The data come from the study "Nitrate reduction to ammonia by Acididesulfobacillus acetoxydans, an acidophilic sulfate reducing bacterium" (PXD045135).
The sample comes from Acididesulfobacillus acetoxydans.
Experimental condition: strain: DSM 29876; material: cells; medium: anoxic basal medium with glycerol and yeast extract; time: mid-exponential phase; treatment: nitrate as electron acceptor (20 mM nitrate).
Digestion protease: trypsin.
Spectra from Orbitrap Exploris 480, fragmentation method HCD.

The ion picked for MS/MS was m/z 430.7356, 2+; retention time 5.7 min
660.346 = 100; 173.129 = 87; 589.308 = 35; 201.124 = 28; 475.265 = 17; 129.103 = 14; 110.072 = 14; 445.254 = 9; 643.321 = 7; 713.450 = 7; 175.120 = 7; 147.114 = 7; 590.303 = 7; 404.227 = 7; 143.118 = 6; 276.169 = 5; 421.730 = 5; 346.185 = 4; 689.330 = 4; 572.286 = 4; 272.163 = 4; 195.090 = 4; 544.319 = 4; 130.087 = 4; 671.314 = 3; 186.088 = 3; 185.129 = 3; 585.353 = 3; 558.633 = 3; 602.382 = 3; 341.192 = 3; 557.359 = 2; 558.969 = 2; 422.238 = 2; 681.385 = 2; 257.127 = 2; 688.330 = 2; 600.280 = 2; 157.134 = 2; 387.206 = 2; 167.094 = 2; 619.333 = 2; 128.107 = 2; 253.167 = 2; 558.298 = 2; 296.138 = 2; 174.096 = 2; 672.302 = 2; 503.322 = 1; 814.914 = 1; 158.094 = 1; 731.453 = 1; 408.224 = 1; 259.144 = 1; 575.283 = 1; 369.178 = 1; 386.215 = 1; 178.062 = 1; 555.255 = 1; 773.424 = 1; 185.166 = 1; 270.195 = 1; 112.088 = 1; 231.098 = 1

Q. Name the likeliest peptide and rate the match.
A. SLANAQTR
Posterior probability: 0.99

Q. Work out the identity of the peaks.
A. imm. R-NH3 = 112.088; int. LA-CO = 157.134; y1-NH3 = 158.094; a2 = 173.129; y1 = 175.120; int. LA = 185.129; int. AN = 186.088; b2 = 201.124; int. ANA = 257.127; y2-NH3 = 259.144; b3 = 272.163; y2 = 276.169; b4-NH3 = 369.178; y3-H2O = 386.215; y3 = 404.227; p-H2O++ = 421.730; y4 = 475.265; y5-NH3 = 572.286; y5 = 589.308; y6-NH3 = 643.321; y6 = 660.346; y7 = 773.424

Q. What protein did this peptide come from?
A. HTH-type transcriptional regulator MalR (DEACI_0576, A0A8S0Y316), residues 56 to 63.